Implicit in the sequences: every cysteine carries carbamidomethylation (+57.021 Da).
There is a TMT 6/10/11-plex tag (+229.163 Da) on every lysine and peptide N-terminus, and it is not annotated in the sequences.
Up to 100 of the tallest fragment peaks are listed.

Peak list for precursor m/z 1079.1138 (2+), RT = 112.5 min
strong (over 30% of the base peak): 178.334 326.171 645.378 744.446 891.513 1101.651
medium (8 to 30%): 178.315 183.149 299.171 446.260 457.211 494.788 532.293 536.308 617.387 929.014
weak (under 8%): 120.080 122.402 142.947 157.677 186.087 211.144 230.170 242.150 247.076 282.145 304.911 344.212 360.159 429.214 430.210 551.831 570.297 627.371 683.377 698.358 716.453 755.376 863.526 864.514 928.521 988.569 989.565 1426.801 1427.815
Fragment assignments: 344.212 [b1 +N] | 532.293 [b3 +ST] | 645.378 [b4 +I] | 744.446 [b5 +V] | 891.513 [b6 +F] | 988.569 [b7 +P] | 1101.651 [b8 +L] | 627.371 [b4-H2O] | 716.453 [a5] | 183.149 [int PL-CO] | 186.087 [int QG] | 211.144 [int PL] | 242.150 [int LQ] | 247.076 [int DM] | 299.171 [int LQG] | 326.171 [int PID] | 360.159 [int IDM] | 430.210 [int MLQG] | 457.211 [int PIDM] | 536.308 [int PLPID] | 570.297 [int PIDML] | 698.358 [int PIDMLQ] | 120.080 [imm F] | 230.170 [intact tag]
Matches:
- NSTIVFPLPIDMLQGIIG, 90%
Mods: only the fixed ones
Chemical formula: C97[13C]4H166N21[15N]O27S
Calculated monoisotopic mass: 2156.2118 Da
Mass error: +0.6 ppm
Bond coverage: 7 of 17
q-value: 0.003
Taxon: Homo sapiens
Precursor neutral mass: 2156.213 Da
Residues whose order the peaks leave open: S2-T3, P9-G18

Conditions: Species: Homo sapiens. Conditions of this sample: material: cultured cells. Proteolysis was carried out with trypsin. Recorded with HCD fragmentation (instrument: Orbitrap Fusion Lumos).